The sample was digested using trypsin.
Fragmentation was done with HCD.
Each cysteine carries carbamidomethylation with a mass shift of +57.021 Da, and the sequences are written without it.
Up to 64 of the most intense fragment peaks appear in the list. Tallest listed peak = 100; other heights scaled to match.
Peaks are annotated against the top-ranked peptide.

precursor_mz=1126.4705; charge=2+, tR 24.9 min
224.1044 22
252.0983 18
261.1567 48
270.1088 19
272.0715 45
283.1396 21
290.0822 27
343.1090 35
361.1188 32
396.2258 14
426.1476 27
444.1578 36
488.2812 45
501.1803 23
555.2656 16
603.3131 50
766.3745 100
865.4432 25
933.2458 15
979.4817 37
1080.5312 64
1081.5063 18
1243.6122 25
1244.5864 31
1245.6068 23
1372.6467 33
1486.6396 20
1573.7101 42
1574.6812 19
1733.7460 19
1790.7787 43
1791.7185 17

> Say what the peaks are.
y2 +NK 261.16
y4 +NL 488.28
y5 +D 603.31
y6 +Y 766.37
y7 +V 865.44
y8 +N 979.48
y9 +T 1080.53
y10 +Y 1243.61
y11 +E 1372.65
y13 +SN 1573.71
y14 +C 1733.75
y15 +G 1790.78
b2 +EC 290.08
b3 +A 361.12
b2-H2O 272.07
b3-H2O 343.11
b4-H2O 444.16
b5-H2O 501.18

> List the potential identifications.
{"ECATGCSNEYTNVYDNLNK": "99%"}

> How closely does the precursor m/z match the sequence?
Theory gives m/z 1126.4652; the error is then +4.7 ppm.